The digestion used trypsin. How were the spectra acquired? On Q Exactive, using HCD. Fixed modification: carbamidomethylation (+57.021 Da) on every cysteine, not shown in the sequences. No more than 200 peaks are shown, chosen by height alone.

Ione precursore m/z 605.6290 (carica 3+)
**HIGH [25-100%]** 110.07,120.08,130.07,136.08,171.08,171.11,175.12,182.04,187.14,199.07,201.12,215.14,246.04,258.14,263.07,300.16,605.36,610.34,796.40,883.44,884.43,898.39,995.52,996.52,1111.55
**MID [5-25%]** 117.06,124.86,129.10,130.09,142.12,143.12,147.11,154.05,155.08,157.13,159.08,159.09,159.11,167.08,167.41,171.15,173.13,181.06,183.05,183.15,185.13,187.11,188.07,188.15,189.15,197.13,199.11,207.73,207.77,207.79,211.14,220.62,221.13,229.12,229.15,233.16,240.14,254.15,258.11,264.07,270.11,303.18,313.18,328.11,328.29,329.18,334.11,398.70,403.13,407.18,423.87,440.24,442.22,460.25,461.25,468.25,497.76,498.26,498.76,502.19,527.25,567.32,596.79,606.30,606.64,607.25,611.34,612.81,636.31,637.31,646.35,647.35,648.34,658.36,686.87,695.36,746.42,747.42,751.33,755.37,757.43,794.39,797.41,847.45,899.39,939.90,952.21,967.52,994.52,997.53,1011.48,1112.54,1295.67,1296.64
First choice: DM(ox)ASVALDLSGEGLHQR 99%
Chemical formula: C74H123N23O28S
Monoisotopic mass: 1813.8629 Da
Backbone bonds with an ion: 12 of 16
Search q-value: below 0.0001
Stretches of unproven order: D1-M2, S4-V5, G11-E12, G13-L14
Peak labels:
110.07,immonium H
175.12,y1
199.07,b2-CH4SO
220.62,y3^2
240.14,int ASV-H2O
258.14,int ASV
263.07,b2
264.07,b2 isotope
270.11,b3-CH4SO
300.16,int ALD
303.18,y2
329.18,int ASVA
334.11,b3
398.70,y7^2
403.13,b4-H2O
440.24,y3
442.22,y8^2
498.76,y9^2
502.19,b5-H2O
527.25,b6-CH4SO
610.34,y5
611.34,y5 isotope
612.81,y11^2
648.34,y12^2
796.40,y7
797.41,y7 isotope
883.44,y8
996.52,y9
997.53,y9 isotope
1111.55,y10
1295.67,y12